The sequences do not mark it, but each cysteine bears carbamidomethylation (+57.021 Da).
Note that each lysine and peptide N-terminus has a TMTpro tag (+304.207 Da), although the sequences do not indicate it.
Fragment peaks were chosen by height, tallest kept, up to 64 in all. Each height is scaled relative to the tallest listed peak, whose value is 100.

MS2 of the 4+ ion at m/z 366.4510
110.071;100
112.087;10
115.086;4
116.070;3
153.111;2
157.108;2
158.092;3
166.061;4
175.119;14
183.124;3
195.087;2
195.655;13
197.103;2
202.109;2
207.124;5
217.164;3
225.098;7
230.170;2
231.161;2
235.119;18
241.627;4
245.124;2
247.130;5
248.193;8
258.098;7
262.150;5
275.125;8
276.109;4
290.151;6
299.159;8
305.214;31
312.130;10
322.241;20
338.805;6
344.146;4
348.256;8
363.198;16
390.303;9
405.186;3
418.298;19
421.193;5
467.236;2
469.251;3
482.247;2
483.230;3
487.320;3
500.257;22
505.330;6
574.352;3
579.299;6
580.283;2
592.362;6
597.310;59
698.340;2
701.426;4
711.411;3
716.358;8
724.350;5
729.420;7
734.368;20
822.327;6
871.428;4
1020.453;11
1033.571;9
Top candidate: ISSHHPHTSR (confidence 99%)
PTMs: only the fixed ones
Molecular formula: C56[13C]7H100N20[15N]2O18
Calculated monoisotopic mass: 1461.7761 Da
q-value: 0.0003
Neutral mass: 1461.775 Da
Residues whose order the peaks leave open: none
Peak labels: 110.071: H immonium, 112.087: R-NH3 immonium, 157.108: y1-H2O, 158.092: y1-NH3, 175.119: y1, 197.103: int(SH-CO), 207.124: int(HP-CO), 225.098: int(SH), 235.119: int(HP), 241.627: y4-H2O++, 245.124: y2-NH3, 247.130: int(HH-CO), 262.150: y2, 275.125: int(HH), 290.151: y5-H2O++, 299.159: y5++, 305.214: tag ion, 312.130: int(SSH), 363.198: y3, 390.303: a1, 418.298: b1, 482.247: y4-H2O, 483.230: y4-NH3, 487.320: b2-H2O, 500.257: y4, 505.330: b2, 574.352: b3-H2O, 579.299: y5-H2O, 580.283: y5-NH3, 592.362: b3, 597.310: y5, 701.426: a4, 711.411: b4-H2O, 716.358: y6-H2O, 729.420: b4, 734.368: y6, 871.428: y7

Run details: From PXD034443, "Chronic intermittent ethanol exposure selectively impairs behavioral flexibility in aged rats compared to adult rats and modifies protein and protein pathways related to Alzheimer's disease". Source species: Rattus norvegicus. The sample: material: hippocampus; time: aged (70 weeks old at start); extract: phosphopeptide enrichment; tmt mix: ethanol gavage and water gavage rats; fraction: 5. Protein cleavage by trypsin. Source instrument: Q Exactive HF.